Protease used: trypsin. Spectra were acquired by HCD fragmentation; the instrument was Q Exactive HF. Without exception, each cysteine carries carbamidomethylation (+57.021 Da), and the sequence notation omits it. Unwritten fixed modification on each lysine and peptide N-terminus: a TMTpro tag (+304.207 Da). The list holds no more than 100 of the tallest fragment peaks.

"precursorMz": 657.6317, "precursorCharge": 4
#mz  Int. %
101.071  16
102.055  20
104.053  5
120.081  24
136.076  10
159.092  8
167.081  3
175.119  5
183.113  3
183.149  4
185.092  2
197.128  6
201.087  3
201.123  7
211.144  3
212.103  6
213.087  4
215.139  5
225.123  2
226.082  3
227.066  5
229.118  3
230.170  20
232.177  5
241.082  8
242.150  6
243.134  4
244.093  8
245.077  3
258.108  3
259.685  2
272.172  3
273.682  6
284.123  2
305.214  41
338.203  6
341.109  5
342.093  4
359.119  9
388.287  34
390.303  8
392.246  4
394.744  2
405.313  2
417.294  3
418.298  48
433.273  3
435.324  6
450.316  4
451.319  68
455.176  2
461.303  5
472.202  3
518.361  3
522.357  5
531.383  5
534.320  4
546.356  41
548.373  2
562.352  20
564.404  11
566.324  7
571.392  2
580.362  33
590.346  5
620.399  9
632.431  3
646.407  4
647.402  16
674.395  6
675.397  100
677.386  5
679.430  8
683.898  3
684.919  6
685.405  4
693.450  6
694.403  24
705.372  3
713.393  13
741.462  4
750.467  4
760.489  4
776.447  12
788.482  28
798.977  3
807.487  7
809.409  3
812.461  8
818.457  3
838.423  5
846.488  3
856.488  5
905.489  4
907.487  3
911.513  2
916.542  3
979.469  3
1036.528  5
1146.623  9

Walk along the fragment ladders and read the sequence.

For the precursor at m/z 657.6317 in charge state 4+, the neutral mass is 2626.498 Da.

Take water plus a proton (19.018) as the start and read the y series from the C-terminus:
y1 451.319: +432.301 = K(+304.21)
y2 580.362: +129.043 = E
y3 694.403: +114.041 = N
y4 807.487: +113.084 = L/I
Step from the final y ion to the whole peptide (MH+): 1820.02 = unidentified residues

b ladder, starting at 1.007 for a proton, read from the N-terminus:
b1 418.298: +417.291 = L/I with the terminal +304.21
b2 546.356: +128.058 = Q
b3 675.397: +129.041 = E
b4 788.482: +113.085 = L/I
b5 916.542: +128.060 = Q

Across the two ladders, b 916.542 to the complement of y 807.487: 904.48 = unidentified residues

Putting the steps together: LQELQ[904.48 Da]LNEK. This is not a full sequence. I and L are not distinguished.

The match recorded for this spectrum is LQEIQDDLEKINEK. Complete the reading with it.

904.48: DDLEK[TMTpro], 904.483 by calculation
The whole peptide comes to 2626.500 Da, against 2626.498 measured.

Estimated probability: 0.99
Ion assignments:
- b3, 675.40
- y1, 451.32
- b1, 418.30
- b2, 546.36
- whole tag, 305.21
- y2, 580.36
- b4, 788.48
- y3, 694.40
- Imm-E, 102.06
- y2-H2O, 562.35
- Imm-Q, 101.07
- a3, 647.40
- internal-QDD, 359.12
- y5++, 620.40
- a1, 390.30
- internal-QD, 244.09
- internal-DL-CO, 201.12
- y4, 807.49
- internal-IQ, 242.15
- y6++, 684.92
- internal-EI-CO, 215.14
- y9++, 856.49
- a4, 760.49
- internal-EI, 243.13
- y7++, 741.46
- b5, 916.54
- internal-QE, 258.11
- internal-DL, 229.12
- internal-IQDD, 472.20
- y8++, 798.98
- a2, 518.36
- y10-H2O++, 911.51
- internal-EI-H2O, 225.12